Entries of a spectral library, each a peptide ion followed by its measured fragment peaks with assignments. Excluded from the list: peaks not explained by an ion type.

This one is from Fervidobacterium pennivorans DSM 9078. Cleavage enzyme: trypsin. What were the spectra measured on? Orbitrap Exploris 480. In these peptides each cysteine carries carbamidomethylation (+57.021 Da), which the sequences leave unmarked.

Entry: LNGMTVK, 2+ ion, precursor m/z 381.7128
pk 129.102 9999 "y1-18"
pk 130.086 3010 "y1-17"
pk 147.113 5722 "y1"
pk 200.139 779 "a2"
pk 211.107 1577 "b2-17"
pk 228.134 992 "b2"
pk 246.181 2080 "y2"
pk 272.107 782 "int(GMT-18)"
pk 290.118 1228 "int(GMT)"
pk 303.110 875 "int(NGM)"
pk 347.229 2040 "y3"
pk 404.161 939 "int(NGMT)"
pk 478.269 363 "y4"
pk 535.291 3654 "y5"
pk 632.305 3686 "y6-17"
pk 649.332 6576 "y6"
Confidence: 99%